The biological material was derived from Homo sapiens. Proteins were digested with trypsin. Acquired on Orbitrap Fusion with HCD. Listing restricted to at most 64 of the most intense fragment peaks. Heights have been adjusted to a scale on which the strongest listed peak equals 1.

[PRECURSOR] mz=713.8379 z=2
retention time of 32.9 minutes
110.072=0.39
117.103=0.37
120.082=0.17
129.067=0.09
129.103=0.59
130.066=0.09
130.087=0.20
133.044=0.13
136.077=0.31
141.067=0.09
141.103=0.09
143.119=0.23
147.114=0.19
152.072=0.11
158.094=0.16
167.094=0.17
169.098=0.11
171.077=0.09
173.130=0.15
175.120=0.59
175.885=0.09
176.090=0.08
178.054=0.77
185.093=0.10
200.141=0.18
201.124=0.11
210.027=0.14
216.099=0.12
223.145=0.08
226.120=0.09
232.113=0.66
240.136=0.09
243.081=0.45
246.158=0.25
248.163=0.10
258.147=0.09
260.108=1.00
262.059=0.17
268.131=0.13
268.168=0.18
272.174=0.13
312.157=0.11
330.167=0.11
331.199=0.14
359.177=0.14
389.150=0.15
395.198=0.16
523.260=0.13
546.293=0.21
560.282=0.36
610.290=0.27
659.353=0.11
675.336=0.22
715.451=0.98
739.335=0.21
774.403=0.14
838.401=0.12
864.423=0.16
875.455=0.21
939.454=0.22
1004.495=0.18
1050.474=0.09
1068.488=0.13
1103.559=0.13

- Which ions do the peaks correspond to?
  147.114 y1; 248.163 y2; 395.198 y3; 523.260 y5; 610.290 y6; 739.335 y7; 838.401 y8; 939.454 y9; 1068.488 y10; 260.108 b2; 359.177 b3; 129.103 y1-H2O; 130.087 y1-NH3; 331.199 y3-CH4SO; 546.293 y6-CH4SO; 675.336 y7-CH4SO; 774.403 y8-CH4SO; 875.455 y9-CH4SO; 1004.495 y10-CH4SO; 1050.474 y10-H2O; 1103.559 y11-CH4SO; 232.113 a2; 216.099 internal-SGA; 312.157 internal-VET-H2O; 330.167 internal-VET; 389.150 internal-C[Carbamidomethyl]VE; 133.044 Imm-C(cam)

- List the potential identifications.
  - VC[Carbamidomethyl]VETVESGAM[Oxidation]TK 99%

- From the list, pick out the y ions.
  y1, y2, y3, y5, y6, y7, y8, y9 and y10.

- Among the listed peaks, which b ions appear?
  b2 and b3.

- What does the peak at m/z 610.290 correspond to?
  The ion at m/z 610.290 is y6, corresponding to the last 6 residues (SGAMTK), charge 1+.